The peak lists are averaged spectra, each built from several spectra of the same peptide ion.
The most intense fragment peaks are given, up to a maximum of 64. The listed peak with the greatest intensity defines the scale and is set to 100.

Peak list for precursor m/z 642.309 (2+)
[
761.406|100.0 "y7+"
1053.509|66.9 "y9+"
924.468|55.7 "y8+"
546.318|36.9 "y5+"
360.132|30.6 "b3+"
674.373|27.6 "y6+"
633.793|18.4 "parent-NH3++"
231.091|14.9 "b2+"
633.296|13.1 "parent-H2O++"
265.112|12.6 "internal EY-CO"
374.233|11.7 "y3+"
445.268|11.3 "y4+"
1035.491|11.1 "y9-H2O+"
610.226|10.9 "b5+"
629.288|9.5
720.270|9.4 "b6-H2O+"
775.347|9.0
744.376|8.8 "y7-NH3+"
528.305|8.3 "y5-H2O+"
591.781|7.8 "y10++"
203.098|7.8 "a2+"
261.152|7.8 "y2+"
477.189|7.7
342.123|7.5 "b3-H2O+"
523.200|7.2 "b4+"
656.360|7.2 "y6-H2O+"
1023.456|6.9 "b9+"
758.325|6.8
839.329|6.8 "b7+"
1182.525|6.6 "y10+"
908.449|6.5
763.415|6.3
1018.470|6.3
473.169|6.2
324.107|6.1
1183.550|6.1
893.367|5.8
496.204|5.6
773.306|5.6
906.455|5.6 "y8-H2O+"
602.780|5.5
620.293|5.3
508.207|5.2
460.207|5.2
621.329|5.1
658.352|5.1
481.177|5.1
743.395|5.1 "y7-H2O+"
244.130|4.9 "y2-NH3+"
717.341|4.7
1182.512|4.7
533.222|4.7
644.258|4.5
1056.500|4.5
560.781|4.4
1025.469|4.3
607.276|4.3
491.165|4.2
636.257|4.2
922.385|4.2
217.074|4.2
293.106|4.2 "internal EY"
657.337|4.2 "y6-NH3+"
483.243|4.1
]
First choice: TEEYSQTALNK (firm, 99%)
Mods: none
Formula: C54H86N14O22
Calculated mass: 1282.6041 Da
Cleavages seen: 9 of 10
Residues the ladder does not order: N10-K11

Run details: Origin (species): Zea mays. Fragmentation used: CID.